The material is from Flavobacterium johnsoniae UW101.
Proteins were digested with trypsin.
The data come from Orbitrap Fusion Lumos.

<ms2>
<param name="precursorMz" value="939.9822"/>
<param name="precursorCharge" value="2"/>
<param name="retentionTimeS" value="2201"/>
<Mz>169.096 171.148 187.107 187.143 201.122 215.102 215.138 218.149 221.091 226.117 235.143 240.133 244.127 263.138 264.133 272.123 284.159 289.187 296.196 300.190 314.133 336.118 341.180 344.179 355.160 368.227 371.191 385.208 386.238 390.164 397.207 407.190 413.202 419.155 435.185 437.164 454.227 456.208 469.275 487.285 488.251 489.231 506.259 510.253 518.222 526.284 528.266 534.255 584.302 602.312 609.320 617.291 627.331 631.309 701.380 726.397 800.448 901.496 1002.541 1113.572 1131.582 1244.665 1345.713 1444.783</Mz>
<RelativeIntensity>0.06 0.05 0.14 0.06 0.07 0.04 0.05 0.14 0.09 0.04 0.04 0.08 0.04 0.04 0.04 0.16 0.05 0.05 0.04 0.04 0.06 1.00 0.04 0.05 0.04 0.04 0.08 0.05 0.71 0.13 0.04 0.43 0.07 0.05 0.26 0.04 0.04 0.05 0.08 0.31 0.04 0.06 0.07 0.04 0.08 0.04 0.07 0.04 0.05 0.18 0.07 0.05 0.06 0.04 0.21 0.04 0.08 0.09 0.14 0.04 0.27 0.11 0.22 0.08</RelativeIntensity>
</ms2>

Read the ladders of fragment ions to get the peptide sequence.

A neutral mass of 1877.950 Da follows from the precursor at m/z 939.9822 with charge 2+.

Reading the y ions from the C-terminus, with water plus a proton (19.018) as the start:
y2 218.149: +199.131 = a gap that may be A + K (this step gives no order)
y3 289.187: +71.038 = A
y4 386.238: +97.051 = P
y5 487.285: +101.047 = T
y6 602.312: +115.027 = D
y7 701.380: +99.068 = V
y8 800.448: +99.068 = V
y9 901.496: +101.048 = T
y10 1002.541: +101.045 = T
y11 1131.582: +129.041 = E
y12 1244.665: +113.083 = L/I
y13 1345.713: +101.048 = T
y14 1444.783: +99.070 = V
Step from the last y ion to MH+: 434.17 = residues left unassigned

With a proton (1.007) as the starting point, the b ladder from the N-terminus reads:
b2 221.091: +220.084 = a gap that may be G + Y (this step gives no order)
b3 336.118: +115.027 = D
b4 435.185: +99.067 = V
b5 534.255: +99.070 = V

So far the sequence reads {220.084}DVVTLETTVVDTPA{199.131}, with masses in place of the unread parts. L stands for leucine or isoleucine, which have the same mass.

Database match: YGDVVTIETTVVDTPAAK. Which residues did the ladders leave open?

220.084 = YG (calculated 220.085)
199.131 = AK (calculated 199.132)
Peptide mass: 1877.962 Da (calculated).

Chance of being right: 99%
Assignments:
169.096 → internal-PA
187.107 → internal-DV-CO
187.143 → internal-TI-CO
201.122 → y2-NH3
215.102 → internal-DV
215.138 → internal-TI
218.149 → y2
221.091 → b2
240.133 → internal-PAA
272.123 → internal-GDV
289.187 → y3
300.190 → internal-VVT
314.133 → internal-DTP
336.118 → b3
341.180 → internal-TPAA
344.179 → internal-TIE
368.227 → y4-H2O
371.191 → internal-GDVV
386.238 → y4
407.190 → a4
413.202 → internal-VDTP
435.185 → b4
469.275 → y5-H2O
487.285 → y5
506.259 → a5
534.255 → b5
584.302 → y6-H2O
602.312 → y6
617.291 → b6-H2O
701.380 → y7
800.448 → y8
901.496 → y9
1002.541 → y10
1113.572 → y11-H2O
1131.582 → y11
1244.665 → y12
1345.713 → y13
1444.783 → y14